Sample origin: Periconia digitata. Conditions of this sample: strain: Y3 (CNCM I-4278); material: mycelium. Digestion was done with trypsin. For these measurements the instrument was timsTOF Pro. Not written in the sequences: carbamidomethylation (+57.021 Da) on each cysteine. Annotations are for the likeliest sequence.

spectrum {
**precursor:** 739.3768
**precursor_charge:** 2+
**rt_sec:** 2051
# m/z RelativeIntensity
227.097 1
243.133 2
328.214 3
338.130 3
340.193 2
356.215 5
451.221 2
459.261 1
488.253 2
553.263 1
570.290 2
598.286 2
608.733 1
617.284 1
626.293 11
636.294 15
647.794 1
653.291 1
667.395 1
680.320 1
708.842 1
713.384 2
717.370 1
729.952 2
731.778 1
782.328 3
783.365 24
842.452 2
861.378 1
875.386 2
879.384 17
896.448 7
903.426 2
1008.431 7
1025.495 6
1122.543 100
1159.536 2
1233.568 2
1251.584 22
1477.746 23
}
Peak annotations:
- y10, 1122.54
- y7, 783.37
- prec, 1477.75
- y11, 1251.58
- y6, 636.29
- y11++, 626.29
- y8, 896.45
- y9, 1025.50
- b3, 356.22
- internal IE, 243.13
- b7, 842.45
- y11-H2O, 1233.57
- y11-H2O++, 617.28
- y10-NH3++, 553.26
Putative IDs:
#1 LIEPELFGGYDPK [firm]
Modified residues: none | Formula: C70H104N14O21 | Theoretical neutral mass: 1476.7500 Da | Precursor error: -7.4 ppm | Explained intensity: 77% | Backbone bonds with an ion: 6 of 12 | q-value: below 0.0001 | Organism: Periconia digitata | Measured neutral mass: 1476.739 Da